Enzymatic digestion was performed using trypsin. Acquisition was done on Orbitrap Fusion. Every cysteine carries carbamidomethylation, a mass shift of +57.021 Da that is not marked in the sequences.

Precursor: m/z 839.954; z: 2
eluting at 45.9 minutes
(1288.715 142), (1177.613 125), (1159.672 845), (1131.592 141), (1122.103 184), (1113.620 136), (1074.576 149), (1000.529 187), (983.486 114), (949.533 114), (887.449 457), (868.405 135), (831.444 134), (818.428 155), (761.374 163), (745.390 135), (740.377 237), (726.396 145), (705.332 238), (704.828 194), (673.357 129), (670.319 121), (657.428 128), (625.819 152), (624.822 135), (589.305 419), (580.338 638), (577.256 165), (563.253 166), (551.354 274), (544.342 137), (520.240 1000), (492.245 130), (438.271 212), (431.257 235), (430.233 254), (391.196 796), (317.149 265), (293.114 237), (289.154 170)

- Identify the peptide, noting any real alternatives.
  NLYEPIEYILGLGGK
Match confidence: secure
Alternative assignments: none in contention

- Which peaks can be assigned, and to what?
  431.26: y5, 544.34: y6, 657.43: y7, 949.53: y9, 1159.67: y11, 580.34: y11²⁺, 1288.72: y12, 726.40: y13²⁺, 391.20: b3, 520.24: b4, 492.25: a4, 831.44: parent-NH3²⁺, 293.11: internal YE

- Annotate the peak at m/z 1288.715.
  That peak, m/z 1288.715, is y12: the last 12 residues (EPIEYILGLGGK), charge 1+.

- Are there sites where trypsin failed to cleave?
  Missed sites: 0.